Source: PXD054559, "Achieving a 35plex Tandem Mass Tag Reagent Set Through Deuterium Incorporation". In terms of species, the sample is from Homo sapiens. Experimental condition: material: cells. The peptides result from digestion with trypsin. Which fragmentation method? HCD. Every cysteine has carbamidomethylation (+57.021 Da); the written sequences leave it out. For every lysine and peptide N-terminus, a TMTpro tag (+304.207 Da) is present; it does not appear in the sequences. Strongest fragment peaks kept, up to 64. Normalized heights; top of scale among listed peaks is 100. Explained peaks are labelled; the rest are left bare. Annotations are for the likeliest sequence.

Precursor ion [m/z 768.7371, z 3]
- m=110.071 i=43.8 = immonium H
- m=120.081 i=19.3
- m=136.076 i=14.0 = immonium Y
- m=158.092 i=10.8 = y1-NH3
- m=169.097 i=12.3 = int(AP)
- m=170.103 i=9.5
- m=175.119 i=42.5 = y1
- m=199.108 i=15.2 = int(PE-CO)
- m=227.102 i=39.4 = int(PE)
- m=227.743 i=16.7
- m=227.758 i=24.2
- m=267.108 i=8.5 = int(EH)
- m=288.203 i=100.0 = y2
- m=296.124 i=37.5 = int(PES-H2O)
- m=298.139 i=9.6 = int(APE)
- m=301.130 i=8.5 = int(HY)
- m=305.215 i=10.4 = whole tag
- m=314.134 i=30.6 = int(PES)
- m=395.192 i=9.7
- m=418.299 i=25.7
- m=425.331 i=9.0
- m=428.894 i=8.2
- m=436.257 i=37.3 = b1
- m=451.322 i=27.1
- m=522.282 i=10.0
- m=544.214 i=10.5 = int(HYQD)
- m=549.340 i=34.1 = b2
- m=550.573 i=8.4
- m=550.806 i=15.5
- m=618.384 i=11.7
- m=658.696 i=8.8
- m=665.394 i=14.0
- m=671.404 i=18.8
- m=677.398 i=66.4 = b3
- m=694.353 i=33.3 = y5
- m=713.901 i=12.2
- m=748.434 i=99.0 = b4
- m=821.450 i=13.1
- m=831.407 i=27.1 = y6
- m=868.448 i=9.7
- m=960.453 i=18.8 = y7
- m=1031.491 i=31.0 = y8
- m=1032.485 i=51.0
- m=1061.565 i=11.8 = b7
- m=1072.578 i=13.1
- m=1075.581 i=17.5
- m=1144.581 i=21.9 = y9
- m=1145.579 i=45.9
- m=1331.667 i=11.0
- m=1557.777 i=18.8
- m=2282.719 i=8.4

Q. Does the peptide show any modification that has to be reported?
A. No modifications to list.

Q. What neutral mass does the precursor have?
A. 2303.189 Da, from (m/z − 1.00728) × 3.

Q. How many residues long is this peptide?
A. Residues: 17.

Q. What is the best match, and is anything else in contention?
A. MLQAPESVLAEHYQDLR
Estimated probability: 0.99
Other possibilities: nothing close

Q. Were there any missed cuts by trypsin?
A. No missed cleavages.

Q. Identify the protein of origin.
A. Nucleoside diphosphate kinase, mitochondrial (NME4, O00746), residues 73 to 89.

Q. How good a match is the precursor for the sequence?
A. That is an error of -0.4 ppm, since the calculated m/z is 768.7374.